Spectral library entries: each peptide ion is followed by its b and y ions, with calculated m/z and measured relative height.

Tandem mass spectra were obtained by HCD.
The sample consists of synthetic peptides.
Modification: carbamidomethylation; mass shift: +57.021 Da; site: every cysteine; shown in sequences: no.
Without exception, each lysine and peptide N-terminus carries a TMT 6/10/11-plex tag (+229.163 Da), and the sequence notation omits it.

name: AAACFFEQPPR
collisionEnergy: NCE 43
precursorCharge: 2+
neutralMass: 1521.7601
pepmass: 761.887
data:
  175.119: 0.578  # y1
  272.172: 0.253  # y2
  301.207: 1.000  # b1
  369.224: 0.819  # y3
  372.244: 0.795  # b2
  443.282: 0.566  # b3
  497.283: 0.470  # y4
  603.312: 0.699  # b4
  626.326: 0.048  # y5
  750.381: 0.446  # b5
  773.394: 0.048  # y6
  897.449: 0.169  # b6
  920.462: 0.048  # y7
  1026.492: 0.145  # b7
  1080.493: 0.036  # y8
  1151.530: 0.048  # y9
  1154.550: 0.036  # b8
  1222.567: 0.060  # y10

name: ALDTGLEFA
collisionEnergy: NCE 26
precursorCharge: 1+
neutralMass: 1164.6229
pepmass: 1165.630
data:
  301.207: 0.160  # b1
  414.291: 0.270  # b2
  529.318: 0.920  # b3
  630.366: 0.290  # b4
  687.387: 0.250  # b5
  800.472: 0.630  # b6
  865.430: 0.020  # y8
  929.514: 1.000  # b7
  1076.583: 0.550  # b8

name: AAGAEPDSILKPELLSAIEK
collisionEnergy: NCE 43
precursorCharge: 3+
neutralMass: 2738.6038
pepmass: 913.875
data:
  301.207: 0.640  # b1
  372.244: 0.430  # b2
  376.276: 0.600  # y1
  429.266: 0.450  # b3
  500.303: 0.570  # b4
  505.318: 0.420  # y2
  618.402: 0.210  # y3
  629.346: 1.000  # b5
  689.440: 0.180  # y4
  726.398: 0.050  # b6
  756.445: 0.290  # b11^2
  776.472: 0.290  # y5
  793.500: 0.050  # y10^2
  841.425: 0.390  # b7
  850.042: 0.030  # y11^2
  869.493: 0.100  # b13^2
  889.556: 0.130  # y6
  926.035: 0.040  # b14^2
  928.457: 0.250  # b8
  950.100: 0.020  # y13^2
  982.577: 0.030  # b15^2
  1002.640: 0.070  # y7
  1026.093: 0.020  # b16^2
  1041.541: 0.140  # b9
  1131.682: 0.030  # y8
  1154.625: 0.120  # b10
  1228.735: 0.340  # y9

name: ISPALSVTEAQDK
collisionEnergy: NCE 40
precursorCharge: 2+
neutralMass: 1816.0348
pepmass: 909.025
data:
  343.254: 0.850  # b1
  376.276: 1.000  # y1
  430.286: 0.690  # b2
  491.303: 0.240  # y2
  527.339: 0.060  # b3
  598.376: 0.420  # b4
  619.361: 0.190  # y3
  690.398: 0.280  # y4
  711.460: 0.240  # b5
  798.492: 0.240  # b6
  819.441: 0.110  # y5
  897.561: 0.070  # b7
  920.489: 0.180  # y6
  998.608: 0.050  # b8
  1019.557: 0.060  # y7
  1106.589: 0.100  # y8
  1127.651: 0.060  # b9
  1198.688: 0.020  # b10
  1219.673: 0.030  # y9
  1290.710: 0.020  # y10
  1387.763: 0.050  # y11
  1441.774: 0.010  # b12
  1474.795: 0.030  # y12

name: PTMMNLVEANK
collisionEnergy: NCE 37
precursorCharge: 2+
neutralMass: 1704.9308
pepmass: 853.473
data:
  327.223: 0.040  # b1
  376.276: 0.890  # y1
  428.271: 0.760  # b2
  490.319: 0.560  # y2
  559.311: 0.770  # b3
  561.356: 0.880  # y3
  690.398: 0.800  # y4
  789.467: 0.460  # y5
  804.395: 1.000  # b5
  902.551: 0.220  # y6
  917.479: 0.750  # b6
  1016.547: 0.680  # b7
  1145.590: 0.380  # b8
  1147.634: 0.180  # y8
  1216.627: 0.130  # b9
  1278.675: 0.110  # y9
  1330.670: 0.070  # b10
  1379.722: 0.070  # y10

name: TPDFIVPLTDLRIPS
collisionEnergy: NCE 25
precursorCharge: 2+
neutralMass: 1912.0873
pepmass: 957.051
data:
  203.103: 0.050  # y2
  331.218: 0.580  # b1
  472.288: 0.010  # y4
  543.298: 0.490  # b3
  585.372: 1.000  # y5
  690.366: 0.050  # b4
  700.399: 0.020  # y6
  791.946: 0.020  # y14^2
  799.461: 0.110  # b12^2
  801.446: 0.020  # y7
  803.450: 0.100  # b5
  856.003: 0.170  # b13^2
  902.518: 0.280  # b6
  904.530: 0.050  # b14^2
  914.531: 0.020  # y8
  1011.583: 0.210  # y9
  1112.655: 0.020  # b8
  1328.730: 0.240  # b10
  1370.804: 0.130  # y12
  1582.884: 0.070  # y14

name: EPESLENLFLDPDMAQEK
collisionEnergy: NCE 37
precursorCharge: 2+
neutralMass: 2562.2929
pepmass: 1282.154
data:
  359.213: 0.600  # b1
  376.276: 0.330  # y1
  505.318: 0.210  # y2
  585.308: 0.160  # b3
  633.377: 0.170  # y3
  672.340: 0.200  # b4
  704.414: 0.180  # y4
  785.424: 0.090  # b5
  835.455: 0.370  # y5
  914.467: 0.190  # b6
  950.481: 0.060  # y6
  1028.510: 0.220  # b7
  1047.534: 1.000  # y7
  1141.594: 0.150  # b8
  1162.561: 0.130  # y8
  1275.645: 0.080  # y9
  1288.662: 0.110  # b9
  1516.773: 0.100  # b11

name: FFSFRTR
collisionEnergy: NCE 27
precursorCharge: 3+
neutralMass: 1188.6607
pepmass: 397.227
data:
  175.119: 0.440  # y1
  216.638: 0.030  # y3^2
  276.167: 0.460  # y2
  290.172: 0.170  # y4^2
  333.688: 0.060  # y5^2
  377.239: 1.000  # b1
  407.222: 0.260  # y6^2
  432.268: 0.050  # y3
  457.758: 0.370  # b5^2
  508.282: 0.230  # b6^2
  524.307: 0.870  # b2
  611.339: 0.600  # b3
  758.407: 0.050  # b4

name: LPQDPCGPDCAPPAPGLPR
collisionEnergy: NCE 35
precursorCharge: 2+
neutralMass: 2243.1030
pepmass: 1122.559
data:
  175.119: 0.030  # y1
  272.172: 0.090  # y2
  343.254: 0.640  # b1
  385.256: 0.020  # y3
  440.307: 0.020  # b2
  442.277: 0.010  # y4
  539.330: 0.230  # y5
  568.366: 0.060  # b3
  610.367: 0.020  # y6
  683.393: 0.640  # b4
  707.420: 0.080  # y7
  781.366: 0.030  # y15^2
  804.473: 0.490  # y8
  875.510: 0.090  # y9
  940.476: 0.030  # b6
  951.435: 0.040  # y18^2
  997.497: 0.030  # b7
  1035.540: 0.430  # y10
  1150.567: 0.020  # y11
  1209.577: 0.050  # b9
  1247.620: 0.100  # y12
  1304.642: 0.140  # y13
  1369.608: 0.020  # b10
  1440.645: 0.060  # b11
  1464.672: 0.040  # y14
  1561.725: 1.000  # y15
  1676.752: 0.050  # y16
  1901.863: 0.170  # y18

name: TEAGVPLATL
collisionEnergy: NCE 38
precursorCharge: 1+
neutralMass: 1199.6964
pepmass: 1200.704
data:
  233.150: 0.020  # y2
  331.218: 0.100  # b1
  460.260: 0.240  # b2
  514.324: 0.030  # y5
  531.298: 0.240  # b3
  588.319: 1.000  # b4
  687.387: 0.330  # b5
  784.440: 0.030  # b6
  897.524: 0.040  # b7
  968.561: 0.010  # b8

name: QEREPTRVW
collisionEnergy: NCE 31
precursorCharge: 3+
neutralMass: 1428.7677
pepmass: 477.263
data:
  205.097: 0.200  # y1
  304.166: 0.050  # y2
  322.190: 0.330  # b3^2
  329.687: 0.130  # y5^2
  358.229: 0.180  # b1
  386.711: 0.290  # b4^2
  460.267: 0.030  # y3
  472.259: 0.240  # y7^2
  485.761: 0.160  # b6^2
  487.271: 0.290  # b2
  536.780: 0.070  # y8^2
  561.314: 0.090  # y4
  563.812: 0.030  # b7^2
  658.367: 1.000  # y5
  787.410: 0.260  # y6

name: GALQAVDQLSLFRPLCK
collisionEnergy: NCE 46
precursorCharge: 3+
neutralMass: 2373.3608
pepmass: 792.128
data:
  120.081: 0.240  # imm F
  287.192: 0.580  # b1
  358.229: 1.000  # b2
  373.725: 0.020  # y4^2
  376.276: 0.360  # y1
  451.776: 0.020  # y5^2
  471.313: 0.700  # b3
  536.306: 0.410  # y2
  599.371: 0.990  # b4
  625.368: 0.030  # y8^2
  649.390: 0.140  # y3
  670.409: 0.730  # b5
  681.910: 0.020  # y9^2
  745.939: 0.070  # y10^2
  746.443: 0.750  # y4
  769.477: 0.230  # b6
  803.453: 0.020  # y11^2
  884.504: 0.440  # b7
  902.544: 0.040  # y5
  1009.077: 0.020  # y15^2
  1012.562: 0.150  # b8
  1049.613: 0.030  # y6
  1125.646: 0.030  # b9
  1162.697: 0.020  # y7
  1212.679: 0.030  # b10
  1249.729: 0.060  # y8
  1362.813: 0.020  # y9
  1472.831: 0.010  # b12
  1490.871: 0.050  # y10
  1605.898: 0.030  # y11
  1704.967: 0.020  # y12
  1776.004: 0.010  # y13